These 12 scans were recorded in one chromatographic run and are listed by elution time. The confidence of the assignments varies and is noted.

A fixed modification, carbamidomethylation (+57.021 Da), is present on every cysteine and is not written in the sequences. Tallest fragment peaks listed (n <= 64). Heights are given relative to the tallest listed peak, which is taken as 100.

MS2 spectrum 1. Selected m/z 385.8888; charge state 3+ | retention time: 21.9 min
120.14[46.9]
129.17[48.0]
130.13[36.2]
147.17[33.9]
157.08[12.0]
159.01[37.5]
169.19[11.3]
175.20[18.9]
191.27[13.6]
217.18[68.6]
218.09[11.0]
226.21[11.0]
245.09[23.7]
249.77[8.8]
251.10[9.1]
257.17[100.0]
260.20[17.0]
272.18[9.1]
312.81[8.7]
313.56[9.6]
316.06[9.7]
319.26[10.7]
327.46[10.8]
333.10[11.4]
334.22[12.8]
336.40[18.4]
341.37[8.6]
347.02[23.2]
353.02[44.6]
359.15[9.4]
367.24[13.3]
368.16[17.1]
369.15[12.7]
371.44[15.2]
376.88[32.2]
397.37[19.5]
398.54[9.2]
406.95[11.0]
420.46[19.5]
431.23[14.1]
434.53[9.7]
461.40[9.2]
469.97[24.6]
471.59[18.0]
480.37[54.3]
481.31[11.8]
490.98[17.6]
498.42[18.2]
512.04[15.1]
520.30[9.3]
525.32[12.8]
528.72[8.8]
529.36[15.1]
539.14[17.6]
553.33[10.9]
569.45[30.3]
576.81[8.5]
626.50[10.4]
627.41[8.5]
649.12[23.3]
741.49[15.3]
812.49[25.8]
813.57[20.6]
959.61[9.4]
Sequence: VPFADKTHIK - near certain
Cleavages seen: 9 of 9
Order taken from the database: none
Annotation: 120.14 [immonium F], 129.17 [y1-H2O], 147.17 [y1], 169.19 [a2], 260.20 [y2], 353.02 [y9^3], 371.44 [y6^2 or b7-H2O^2], 397.37 [y3], 406.95 [y7^2], 480.37 [y8^2], 498.42 [y4], 528.72 [y9^2], 626.50 [y5], 741.49 [y6], 812.49 [y7], 959.61 [y8]

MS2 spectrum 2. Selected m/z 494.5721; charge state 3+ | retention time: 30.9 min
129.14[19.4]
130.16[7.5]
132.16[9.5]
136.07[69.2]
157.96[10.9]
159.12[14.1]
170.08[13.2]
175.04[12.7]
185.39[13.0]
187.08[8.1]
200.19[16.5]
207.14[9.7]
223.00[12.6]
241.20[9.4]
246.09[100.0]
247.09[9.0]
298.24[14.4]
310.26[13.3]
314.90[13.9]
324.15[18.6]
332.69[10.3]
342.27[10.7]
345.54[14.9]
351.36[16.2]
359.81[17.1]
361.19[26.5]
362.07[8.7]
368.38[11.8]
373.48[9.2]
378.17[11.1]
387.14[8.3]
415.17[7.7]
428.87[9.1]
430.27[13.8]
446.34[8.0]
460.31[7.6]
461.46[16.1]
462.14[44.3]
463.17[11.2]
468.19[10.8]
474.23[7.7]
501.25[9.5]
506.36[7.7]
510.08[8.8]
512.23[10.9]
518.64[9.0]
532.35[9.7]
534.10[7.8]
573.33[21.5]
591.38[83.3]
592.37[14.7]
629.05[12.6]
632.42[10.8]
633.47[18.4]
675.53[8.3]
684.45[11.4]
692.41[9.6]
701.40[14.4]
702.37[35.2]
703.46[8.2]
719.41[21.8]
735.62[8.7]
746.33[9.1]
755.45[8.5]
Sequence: WKDVYAQETDAR - near certain
Cleavages seen: 8 of 11
Order taken from the database: W1-D3, V4-Y5
Annotation: 136.07 [immonium Y], 159.12 [immonium W], 175.04 [y1], 246.09 [y2], 361.19 [y3], 362.07 [y3 13C], 430.27 [b3], 446.34 [b7^2], 462.14 [y4], 463.17 [y4 13C], 512.23 [b4-NH3], 591.38 [y5], 592.37 [y5 13C], 692.41 [b5], 719.41 [y6]

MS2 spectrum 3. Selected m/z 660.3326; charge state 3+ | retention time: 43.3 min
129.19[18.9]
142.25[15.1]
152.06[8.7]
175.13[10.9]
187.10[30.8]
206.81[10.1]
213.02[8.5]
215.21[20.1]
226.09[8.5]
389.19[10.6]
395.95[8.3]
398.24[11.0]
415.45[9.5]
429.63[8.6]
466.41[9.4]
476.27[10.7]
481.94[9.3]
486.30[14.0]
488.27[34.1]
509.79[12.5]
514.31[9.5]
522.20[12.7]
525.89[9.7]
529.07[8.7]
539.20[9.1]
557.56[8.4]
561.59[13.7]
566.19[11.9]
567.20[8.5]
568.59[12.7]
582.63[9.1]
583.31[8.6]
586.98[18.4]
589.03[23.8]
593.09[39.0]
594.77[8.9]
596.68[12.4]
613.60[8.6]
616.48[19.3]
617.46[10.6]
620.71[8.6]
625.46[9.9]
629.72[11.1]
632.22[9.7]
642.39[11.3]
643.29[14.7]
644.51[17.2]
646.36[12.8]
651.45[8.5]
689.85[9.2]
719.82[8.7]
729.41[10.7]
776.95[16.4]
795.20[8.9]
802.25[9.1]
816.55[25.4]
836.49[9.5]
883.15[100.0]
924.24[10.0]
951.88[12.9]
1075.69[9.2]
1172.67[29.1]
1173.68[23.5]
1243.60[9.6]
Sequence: ITPDDGHAPTGTGDGVVTIR - near certain
Cleavages seen: 10 of 19
Organism: Methylorubrum extorquens
Order taken from the database: I1-T2, P3-D4, D5-H7, T10-T12, G13-D14, G15-V16, T18-I19
Annotation: 175.13 [y1], 187.10 [a2], 215.21 [b2], 389.19 [y3], 488.27 [y4], 514.31 [a5], 582.63 [b12^2], 586.98 [y12^2], 644.51 [y6], 776.95 [y16^2], 816.55 [y8], 883.15 [y18^2], 1075.69 [y11], 1172.67 [y12], 1173.68 [y12 13C], 1243.60 [y13]

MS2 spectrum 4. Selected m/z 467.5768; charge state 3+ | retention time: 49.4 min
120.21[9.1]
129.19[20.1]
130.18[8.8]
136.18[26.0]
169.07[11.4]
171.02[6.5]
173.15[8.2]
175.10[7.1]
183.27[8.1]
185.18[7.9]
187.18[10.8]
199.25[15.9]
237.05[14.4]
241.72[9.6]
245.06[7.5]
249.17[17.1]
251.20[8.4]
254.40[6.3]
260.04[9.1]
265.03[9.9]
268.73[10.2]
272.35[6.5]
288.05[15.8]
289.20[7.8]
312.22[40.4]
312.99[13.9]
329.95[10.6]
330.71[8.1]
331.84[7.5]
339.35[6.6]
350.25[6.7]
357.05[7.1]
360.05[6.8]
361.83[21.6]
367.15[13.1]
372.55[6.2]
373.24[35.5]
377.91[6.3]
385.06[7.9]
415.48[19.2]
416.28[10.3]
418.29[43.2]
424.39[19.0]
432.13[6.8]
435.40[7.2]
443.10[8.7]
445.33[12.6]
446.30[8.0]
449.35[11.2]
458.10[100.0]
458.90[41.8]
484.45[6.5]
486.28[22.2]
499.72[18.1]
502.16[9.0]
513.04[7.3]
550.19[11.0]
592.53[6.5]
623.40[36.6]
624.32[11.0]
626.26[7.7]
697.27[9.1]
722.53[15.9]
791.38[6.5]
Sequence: EGDTYIVHLPTR - near certain
Cleavages seen: 9 of 11
Organism: Methylorubrum extorquens
Order taken from the database: E1-G2, P10-T11
Annotation: 136.18 [immonium Y], 169.07 [b2-H2O], 175.10 [y1], 187.18 [b2], 241.72 [y6^3], 312.22 [y5^2], 361.83 [y6^2], 373.24 [y3], 385.06 [b4-H2O], 418.29 [y7^2], 449.35 [b8-H2O^2], 458.10 [b8^2], 486.28 [y4], 499.72 [y8^2], 550.19 [y9^2], 623.40 [y5], 624.32 [y5 13C], 722.53 [y6]

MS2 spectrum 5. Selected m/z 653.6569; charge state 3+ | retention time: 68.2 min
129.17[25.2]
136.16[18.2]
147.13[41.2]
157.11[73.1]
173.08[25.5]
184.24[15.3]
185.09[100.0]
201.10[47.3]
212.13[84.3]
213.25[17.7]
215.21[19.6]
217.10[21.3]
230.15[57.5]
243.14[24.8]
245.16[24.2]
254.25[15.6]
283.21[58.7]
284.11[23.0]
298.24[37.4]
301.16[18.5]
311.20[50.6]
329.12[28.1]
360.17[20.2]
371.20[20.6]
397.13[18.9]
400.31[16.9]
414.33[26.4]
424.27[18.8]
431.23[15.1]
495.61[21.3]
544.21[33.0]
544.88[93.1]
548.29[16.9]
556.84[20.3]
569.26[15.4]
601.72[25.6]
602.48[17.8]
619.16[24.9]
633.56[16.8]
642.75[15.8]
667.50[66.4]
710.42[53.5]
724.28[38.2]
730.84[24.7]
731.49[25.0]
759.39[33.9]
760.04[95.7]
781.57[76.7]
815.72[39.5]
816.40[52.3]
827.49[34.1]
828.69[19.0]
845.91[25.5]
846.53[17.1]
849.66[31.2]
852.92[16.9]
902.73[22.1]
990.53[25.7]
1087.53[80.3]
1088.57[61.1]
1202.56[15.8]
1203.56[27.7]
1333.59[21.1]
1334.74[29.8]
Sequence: GATVIAIMDPYGHEDELK - near certain
Cleavages seen: 11 of 17
Order taken from the database: G1-A2, G12-L17
Annotation: 129.17 [b2], 136.16 [immonium Y], 147.13 [y1], 212.13 [b3-H2O], 230.15 [b3], 243.14 [y2-NH3], 301.16 [a4], 311.20 [b4-H2O], 329.12 [b4], 371.20 [y3-H2O], 414.33 [a5 or y7^2], 424.27 [b5-H2O], 544.21 [y9^2], 601.72 [y10^2], 667.50 [y11^2], 724.28 [y12^2], 759.39 [y13^2], 815.72 [y14^2], 827.49 [y7], 828.69 [y7 13C], 990.53 [y8], 1087.53 [y9], 1088.57 [y9 13C], 1202.56 [y10], 1333.59 [y11]

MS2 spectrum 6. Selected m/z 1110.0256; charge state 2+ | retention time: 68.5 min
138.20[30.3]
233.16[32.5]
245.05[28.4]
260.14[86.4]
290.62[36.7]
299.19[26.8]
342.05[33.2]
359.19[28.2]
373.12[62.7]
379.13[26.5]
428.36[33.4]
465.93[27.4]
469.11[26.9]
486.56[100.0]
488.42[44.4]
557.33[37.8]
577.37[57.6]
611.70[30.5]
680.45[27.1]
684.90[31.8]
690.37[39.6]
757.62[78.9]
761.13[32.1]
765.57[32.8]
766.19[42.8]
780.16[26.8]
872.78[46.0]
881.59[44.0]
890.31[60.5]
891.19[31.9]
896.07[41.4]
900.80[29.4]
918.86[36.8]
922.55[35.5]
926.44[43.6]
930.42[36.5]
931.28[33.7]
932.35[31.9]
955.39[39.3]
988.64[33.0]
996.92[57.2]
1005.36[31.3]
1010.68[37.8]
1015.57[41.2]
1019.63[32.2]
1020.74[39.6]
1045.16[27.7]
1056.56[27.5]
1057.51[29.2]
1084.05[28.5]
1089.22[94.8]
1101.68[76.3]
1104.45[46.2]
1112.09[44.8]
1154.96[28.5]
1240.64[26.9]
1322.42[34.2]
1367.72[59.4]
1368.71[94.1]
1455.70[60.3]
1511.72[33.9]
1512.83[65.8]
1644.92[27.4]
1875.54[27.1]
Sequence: AADTFAMGSPGFGHDLSAPELK - very likely
Cleavages seen: 10 of 21
Order taken from the database: A1-T4, F5-A6, P10-H14, L16-S17, P19-E20, L21-K22
Annotation: 260.14 [y2], 359.19 [b4], 486.56 [y4], 488.42 [b5-H2O], 557.33 [y5], 577.37 [b6], 680.45 [a7], 690.37 [b7-H2O], 757.62 [y7], 765.57 [b8], 872.78 [y8], 1367.72 [y13], 1511.72 [y15], 1644.92 [b17-H2O]

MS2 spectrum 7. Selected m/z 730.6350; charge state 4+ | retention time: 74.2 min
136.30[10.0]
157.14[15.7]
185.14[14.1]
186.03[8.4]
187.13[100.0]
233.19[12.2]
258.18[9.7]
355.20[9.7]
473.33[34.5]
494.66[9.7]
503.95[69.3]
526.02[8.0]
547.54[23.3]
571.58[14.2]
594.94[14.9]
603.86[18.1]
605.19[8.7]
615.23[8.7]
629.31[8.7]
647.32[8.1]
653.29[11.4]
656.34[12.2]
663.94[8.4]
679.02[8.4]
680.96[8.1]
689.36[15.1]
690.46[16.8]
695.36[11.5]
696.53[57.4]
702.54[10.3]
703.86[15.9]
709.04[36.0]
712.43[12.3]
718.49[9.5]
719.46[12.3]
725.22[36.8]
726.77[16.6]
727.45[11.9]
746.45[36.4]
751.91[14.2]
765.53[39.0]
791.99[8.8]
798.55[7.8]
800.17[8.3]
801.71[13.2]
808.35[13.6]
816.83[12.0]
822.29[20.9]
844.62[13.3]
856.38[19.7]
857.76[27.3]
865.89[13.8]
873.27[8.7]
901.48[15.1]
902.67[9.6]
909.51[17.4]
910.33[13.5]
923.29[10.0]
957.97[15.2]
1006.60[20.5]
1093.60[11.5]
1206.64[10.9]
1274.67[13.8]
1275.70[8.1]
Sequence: IAPQGPDGPAHLHVPLLISPYGYSTYR - very likely
Cleavages seen: 8 of 26
Organism: Methylorubrum extorquens
Order taken from the database: I1-A2, P3-V14, P15-L17, Y23-R27
Annotation: 136.30 [immonium Y], 157.14 [a2 or y1-H2O], 185.14 [b2], 503.95 [y8^2], 547.54 [y9^2 or b6-NH3], 689.36 [y5], 718.49 [b8-H2O], 719.46 [b8-NH3], 746.45 [y6], 765.53 [y13^2], 791.99 [b16-H2O^2], 857.76 [b17^2], 909.51 [y7], 957.97 [b19^2], 1006.60 [y8], 1093.60 [y9], 1206.64 [y10]

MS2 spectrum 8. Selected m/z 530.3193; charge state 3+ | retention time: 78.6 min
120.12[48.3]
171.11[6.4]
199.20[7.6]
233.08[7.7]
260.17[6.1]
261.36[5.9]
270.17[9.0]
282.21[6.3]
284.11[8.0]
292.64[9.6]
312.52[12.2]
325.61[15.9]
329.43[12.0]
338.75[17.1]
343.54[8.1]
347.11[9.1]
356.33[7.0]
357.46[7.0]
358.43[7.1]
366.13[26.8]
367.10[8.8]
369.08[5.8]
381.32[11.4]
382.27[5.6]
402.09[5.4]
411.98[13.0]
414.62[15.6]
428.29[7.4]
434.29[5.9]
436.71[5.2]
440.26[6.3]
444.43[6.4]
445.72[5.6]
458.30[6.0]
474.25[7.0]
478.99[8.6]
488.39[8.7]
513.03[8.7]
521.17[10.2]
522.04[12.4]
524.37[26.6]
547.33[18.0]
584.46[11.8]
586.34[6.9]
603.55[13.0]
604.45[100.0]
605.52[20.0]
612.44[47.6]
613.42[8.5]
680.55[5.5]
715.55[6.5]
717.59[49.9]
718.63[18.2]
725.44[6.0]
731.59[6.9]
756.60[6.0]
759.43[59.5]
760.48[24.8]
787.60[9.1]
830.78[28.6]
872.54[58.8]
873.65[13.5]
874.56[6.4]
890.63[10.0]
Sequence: VRENLFLIGLSSLK - near certain
Cleavages seen: 8 of 13
Organism: Methylorubrum extorquens
Order taken from the database: V1-L5, L13-K14
Annotation: 120.12 [immonium F], 260.17 [y2], 347.11 [y3], 434.29 [y4], 513.03 [b9-H2O^2], 522.04 [b9^2], 547.33 [y5], 584.46 [a5], 586.34 [y6-H2O], 604.45 [y6], 605.52 [y6 13C], 612.44 [b5], 613.42 [b5 13C], 717.59 [y7], 718.63 [y7 13C], 759.43 [b6], 760.48 [b6 13C], 830.78 [y8], 872.54 [b7], 873.65 [b7 13C]

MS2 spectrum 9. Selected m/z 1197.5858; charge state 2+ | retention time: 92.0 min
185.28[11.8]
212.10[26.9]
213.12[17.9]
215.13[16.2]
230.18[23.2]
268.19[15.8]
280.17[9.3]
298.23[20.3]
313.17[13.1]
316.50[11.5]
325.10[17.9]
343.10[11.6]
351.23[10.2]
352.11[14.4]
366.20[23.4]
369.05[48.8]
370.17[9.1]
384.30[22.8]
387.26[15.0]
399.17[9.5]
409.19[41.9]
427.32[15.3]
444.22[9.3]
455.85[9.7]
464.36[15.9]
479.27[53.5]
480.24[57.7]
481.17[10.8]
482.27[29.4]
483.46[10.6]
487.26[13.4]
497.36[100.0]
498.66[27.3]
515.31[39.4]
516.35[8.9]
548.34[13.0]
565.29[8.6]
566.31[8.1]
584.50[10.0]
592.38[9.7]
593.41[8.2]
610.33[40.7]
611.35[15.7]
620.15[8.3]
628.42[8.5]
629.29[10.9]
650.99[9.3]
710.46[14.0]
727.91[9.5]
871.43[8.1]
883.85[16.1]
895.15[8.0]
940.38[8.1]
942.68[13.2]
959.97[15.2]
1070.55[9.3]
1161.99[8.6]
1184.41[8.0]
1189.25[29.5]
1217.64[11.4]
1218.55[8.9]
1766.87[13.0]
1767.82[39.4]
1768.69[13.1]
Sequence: QTITALPTTSYFSSADSFGMIR - very likely
Cleavages seen: 8 of 21
Order taken from the database: Q1-T2, P7-Y11, S13-D16, S17-R22
Annotation: 212.10 [b2-H2O], 230.18 [b2], 325.10 [b3-H2O], 343.10 [b3], 427.32 [b4-NH3], 444.22 [b4], 487.26 [a5], 497.36 [b5-H2O], 515.31 [b5], 516.35 [b5 13C], 610.33 [b6-H2O], 628.42 [b6], 710.46 [y6], 883.85 [y16^2], 940.38 [y17^2], 1070.55 [y10], 1217.64 [y11], 1218.55 [y11 13C], 1766.87 [y16]

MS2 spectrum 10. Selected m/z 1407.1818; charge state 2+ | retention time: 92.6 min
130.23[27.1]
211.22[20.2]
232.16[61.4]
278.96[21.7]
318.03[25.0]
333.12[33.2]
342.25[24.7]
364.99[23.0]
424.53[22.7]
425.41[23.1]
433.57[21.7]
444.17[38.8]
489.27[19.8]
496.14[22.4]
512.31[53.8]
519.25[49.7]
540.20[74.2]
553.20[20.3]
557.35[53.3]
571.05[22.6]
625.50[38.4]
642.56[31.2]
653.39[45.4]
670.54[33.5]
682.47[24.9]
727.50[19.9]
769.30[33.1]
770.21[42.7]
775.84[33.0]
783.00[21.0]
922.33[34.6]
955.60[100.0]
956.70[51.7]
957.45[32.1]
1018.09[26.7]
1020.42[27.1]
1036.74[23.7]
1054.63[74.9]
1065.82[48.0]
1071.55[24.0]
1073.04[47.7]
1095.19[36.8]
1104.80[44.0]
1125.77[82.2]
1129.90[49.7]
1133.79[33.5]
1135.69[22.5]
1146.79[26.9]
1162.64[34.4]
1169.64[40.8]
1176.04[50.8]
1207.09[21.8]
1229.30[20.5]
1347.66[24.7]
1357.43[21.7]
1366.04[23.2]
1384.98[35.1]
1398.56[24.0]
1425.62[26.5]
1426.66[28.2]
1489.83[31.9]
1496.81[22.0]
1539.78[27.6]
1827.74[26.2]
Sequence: LLDTNLPDSQEVESFAVGESYSVTGR - very likely
Cleavages seen: 11 of 25
Organism: Methylorubrum extorquens
Order taken from the database: L1-D3, T4-N5, P7-F15, G18-E19, S22-V23, G25-R26
Annotation: 232.16 [y2], 333.12 [y3], 342.25 [b3], 425.41 [b4-H2O], 519.25 [y5], 557.35 [b5], 653.39 [b6-NH3], 670.54 [b6], 682.47 [y6], 769.30 [y7], 955.60 [y9], 956.70 [y9 13C], 1036.74 [y10-H2O], 1054.63 [y10], 1125.77 [y11], 1398.56 [precursor-H2O^2]

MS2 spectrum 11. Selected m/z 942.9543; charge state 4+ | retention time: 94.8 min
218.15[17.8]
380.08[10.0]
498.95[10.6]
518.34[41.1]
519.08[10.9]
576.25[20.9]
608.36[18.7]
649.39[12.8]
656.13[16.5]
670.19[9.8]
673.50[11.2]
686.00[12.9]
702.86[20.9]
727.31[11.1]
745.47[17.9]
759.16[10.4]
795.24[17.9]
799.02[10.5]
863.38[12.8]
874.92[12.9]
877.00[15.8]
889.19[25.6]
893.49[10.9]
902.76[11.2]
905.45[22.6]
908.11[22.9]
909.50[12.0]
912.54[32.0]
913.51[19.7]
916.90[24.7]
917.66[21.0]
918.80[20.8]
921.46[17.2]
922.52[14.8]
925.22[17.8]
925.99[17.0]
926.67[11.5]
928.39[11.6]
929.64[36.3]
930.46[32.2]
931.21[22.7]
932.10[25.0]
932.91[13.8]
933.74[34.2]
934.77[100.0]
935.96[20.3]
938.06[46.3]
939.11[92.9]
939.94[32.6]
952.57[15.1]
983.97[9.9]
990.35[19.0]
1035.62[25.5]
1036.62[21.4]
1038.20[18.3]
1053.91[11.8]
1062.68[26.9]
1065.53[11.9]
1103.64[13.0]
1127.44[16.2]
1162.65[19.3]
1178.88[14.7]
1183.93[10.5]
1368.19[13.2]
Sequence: TDYVEKPEEAKLIESAVNGMLTSLDPHSSYMDAK - very likely
Cleavages seen: 11 of 33
Organism: Methylorubrum extorquens
Order taken from the database: T1-Y3, V4-E5, K6-A10, K11-L12, S15-A16, G19-D25, P26-D32, A33-K34
Annotation: 218.15 [y2], 380.08 [b3], 518.34 [y9^2], 608.36 [b5], 759.16 [b13^2], 877.00 [y16^2], 902.76 [b16^2], 912.54 [b25^3], 921.46 [y8-NH3], 933.74 [y17^2], 1035.62 [y9], 1036.62 [y9 13C], 1062.68 [y20^2], 1127.44 [y21^2], 1162.65 [b10], 1183.93 [y22^2]

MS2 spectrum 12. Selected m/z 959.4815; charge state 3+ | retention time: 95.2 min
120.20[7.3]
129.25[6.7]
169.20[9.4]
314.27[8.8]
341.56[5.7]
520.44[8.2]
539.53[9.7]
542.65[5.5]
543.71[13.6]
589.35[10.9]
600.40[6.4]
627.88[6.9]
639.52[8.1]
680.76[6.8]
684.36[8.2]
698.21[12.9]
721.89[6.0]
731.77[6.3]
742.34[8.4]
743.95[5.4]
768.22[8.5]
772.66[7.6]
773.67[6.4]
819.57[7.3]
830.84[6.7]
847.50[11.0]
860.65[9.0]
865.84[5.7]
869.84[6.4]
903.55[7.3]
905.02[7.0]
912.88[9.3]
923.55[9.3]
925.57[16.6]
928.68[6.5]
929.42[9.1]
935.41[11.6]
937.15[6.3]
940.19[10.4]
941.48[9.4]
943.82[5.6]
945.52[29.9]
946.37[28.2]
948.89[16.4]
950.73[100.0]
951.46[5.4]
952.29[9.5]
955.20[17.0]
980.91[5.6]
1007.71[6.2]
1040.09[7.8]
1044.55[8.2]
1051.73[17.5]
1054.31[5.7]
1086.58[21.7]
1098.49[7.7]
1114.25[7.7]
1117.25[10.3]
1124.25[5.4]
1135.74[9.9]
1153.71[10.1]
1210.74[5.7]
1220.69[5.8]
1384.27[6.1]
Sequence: LAQPEEVANMVAYLCTPAASATTGAALR - toss-up
Annotation: 539.53 [b5], 543.71 [y12^2], 721.89 [y15-H2O^2], 742.34 [y8-H2O], 847.50 [y9], 935.41 [b9-NH3 or b17-H2O^2], 952.29 [b9], 1086.58 [y12]

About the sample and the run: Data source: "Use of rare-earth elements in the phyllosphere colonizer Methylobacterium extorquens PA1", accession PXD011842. Organism(s): Methylorubrum extorquens PA1. The study examines how rare-earth elements such as La3+ regulate methanol dehydrogenases and other proteins in the phyllosphere bacterium Methylobacterium extorquens PA1. Proteomes of bacteria recovered from Arabidopsis thaliana leaves (in planta) were compared with those of bacteria grown on plates, and La3+-regulated proteins were identified in defined media. Sample details: strain: PA1; material: bacterial cells; setting: in planta (Arabidopsis thaliana phyllosphere). Peptides were produced with trypsin as the protease. The instrument in this experiment was Orbitrap Fusion; ions were fragmented by HCD. MS2 resolution: low (0.5 m/z tolerance).